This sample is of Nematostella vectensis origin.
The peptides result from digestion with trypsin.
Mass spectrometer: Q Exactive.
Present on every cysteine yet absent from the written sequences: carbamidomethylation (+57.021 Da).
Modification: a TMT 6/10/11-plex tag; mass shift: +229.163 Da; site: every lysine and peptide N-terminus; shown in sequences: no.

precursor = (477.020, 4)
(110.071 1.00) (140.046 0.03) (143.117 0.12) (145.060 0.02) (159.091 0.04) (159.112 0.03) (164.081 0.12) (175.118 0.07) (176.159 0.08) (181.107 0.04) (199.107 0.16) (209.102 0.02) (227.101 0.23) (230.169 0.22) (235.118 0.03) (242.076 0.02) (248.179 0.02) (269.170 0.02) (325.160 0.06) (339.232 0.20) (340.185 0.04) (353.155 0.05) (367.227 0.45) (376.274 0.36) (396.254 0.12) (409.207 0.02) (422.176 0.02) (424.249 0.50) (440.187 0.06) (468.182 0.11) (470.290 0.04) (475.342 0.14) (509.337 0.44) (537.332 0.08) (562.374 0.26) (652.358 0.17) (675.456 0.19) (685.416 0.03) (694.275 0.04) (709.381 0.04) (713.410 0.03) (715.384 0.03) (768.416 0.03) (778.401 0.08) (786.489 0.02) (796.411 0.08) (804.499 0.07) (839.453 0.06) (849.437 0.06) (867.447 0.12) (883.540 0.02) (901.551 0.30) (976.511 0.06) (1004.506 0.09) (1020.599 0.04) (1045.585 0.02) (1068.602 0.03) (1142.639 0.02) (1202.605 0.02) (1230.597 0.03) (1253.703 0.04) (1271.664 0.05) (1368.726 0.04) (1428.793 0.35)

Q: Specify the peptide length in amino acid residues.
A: Length: 14 residues.

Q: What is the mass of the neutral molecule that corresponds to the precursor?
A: Using (m/z − 1.00728) × 4, the mass is 1904.051 Da.

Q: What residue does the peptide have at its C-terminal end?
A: Lysine, i.e. K.

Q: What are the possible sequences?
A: HGIN(deam)GSAHPELSVK (99%)

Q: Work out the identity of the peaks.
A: immonium H at 110.07 | internal-GS at 145.06 | internal-AH-CO at 181.11 | internal-PE-CO at 199.11 | internal-AH at 209.10 | internal-PE at 227.10 | tag ion at 230.17 | internal-HP at 235.12 | b3++ at 269.17 | a1 at 339.23 | internal-PEL at 340.19 | internal-GSAH at 353.16 | b1 at 367.23 | y1 at 376.27 | a2 at 396.25 | b2 at 424.25 | y2 at 475.34 | a3 at 509.34 | b3 at 537.33 | y3 at 562.37 | b4 at 652.36 | y4 at 675.46 | b5 at 709.38 | a6 at 768.42 | b6-H2O at 778.40 | y5-H2O at 786.49 | b6 at 796.41 | y5 at 804.50 | a7 at 839.45 | b7-H2O at 849.44 | b7 at 867.45 | y6-H2O at 883.54 | y6 at 901.55 | a8 at 976.51 | b8 at 1004.51 | y7-H2O at 1020.60 | a10 at 1202.61 | b10 at 1230.60 | y10 at 1253.70 | y11 at 1368.73

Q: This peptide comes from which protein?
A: Programmed cell death protein 4 (NEMVEDRAFT_v1g233387, A7SMV1), residues 52 to 65.

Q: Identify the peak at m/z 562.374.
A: The ion observed at m/z 562.374 is y3. It represents the last 3 residues (SVK), charge 1+.

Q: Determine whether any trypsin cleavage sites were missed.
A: None.

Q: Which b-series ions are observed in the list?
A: b1, b2, b3, b4, b5, b6, b7, b8 and b10.